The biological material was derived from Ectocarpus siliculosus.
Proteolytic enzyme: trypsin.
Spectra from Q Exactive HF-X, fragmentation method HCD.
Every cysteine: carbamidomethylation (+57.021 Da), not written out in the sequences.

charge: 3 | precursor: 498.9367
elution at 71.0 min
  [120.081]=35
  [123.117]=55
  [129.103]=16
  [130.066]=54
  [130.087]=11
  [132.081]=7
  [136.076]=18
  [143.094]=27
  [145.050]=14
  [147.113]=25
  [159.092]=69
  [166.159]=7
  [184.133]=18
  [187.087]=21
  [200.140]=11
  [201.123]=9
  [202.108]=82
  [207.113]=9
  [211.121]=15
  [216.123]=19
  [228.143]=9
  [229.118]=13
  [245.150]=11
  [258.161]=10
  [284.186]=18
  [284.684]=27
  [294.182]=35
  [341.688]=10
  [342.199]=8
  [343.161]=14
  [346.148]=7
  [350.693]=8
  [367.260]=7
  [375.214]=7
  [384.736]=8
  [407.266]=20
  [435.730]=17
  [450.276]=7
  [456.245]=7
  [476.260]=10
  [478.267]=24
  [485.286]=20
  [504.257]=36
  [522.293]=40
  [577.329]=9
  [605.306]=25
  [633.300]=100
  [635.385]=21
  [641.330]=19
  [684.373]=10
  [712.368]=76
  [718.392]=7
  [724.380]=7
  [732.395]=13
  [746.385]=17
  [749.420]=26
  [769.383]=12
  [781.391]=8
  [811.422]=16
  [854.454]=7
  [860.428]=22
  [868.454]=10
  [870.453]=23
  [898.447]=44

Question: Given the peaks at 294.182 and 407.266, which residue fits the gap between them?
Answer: The residue matching the gap of 113.084 is leucine or isoleucine (L/I), residue mass 113.084.

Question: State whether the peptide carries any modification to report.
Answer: Nope.

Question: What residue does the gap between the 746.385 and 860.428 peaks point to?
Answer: A residue mass of 114.043, that of asparagine (N), matches the observed gap of 114.043.

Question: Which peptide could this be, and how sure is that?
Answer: ARFEELNIDLFK [confident, 99%]

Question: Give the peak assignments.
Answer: [(147.113, "y1 +K"), (294.182, "y2 +F"), (407.266, "y3 +L"), (522.293, "y4 +D"), (749.420, "y6 +NI"), (228.143, "b2 +AR"), (375.214, "b3 +F"), (504.257, "b4 +E"), (633.300, "b5 +E"), (746.385, "b6 +L"), (860.428, "b7 +N"), (129.103, "y1-H2O"), (130.087, "y1-NH3"), (732.395, "y6-NH3"), (211.121, "b2-NH3"), (476.260, "a4"), (605.306, "a5"), (718.392, "a6"), (343.161, "internal-NID"), (456.245, "internal-LNID"), (120.081, "imm(F)")]

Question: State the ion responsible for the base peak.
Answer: m/z 633.300 corresponds to b5, i.e. the first 5 residues (ARFEE), charge 1+.

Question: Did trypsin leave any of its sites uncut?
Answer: Missed after R2; count 1.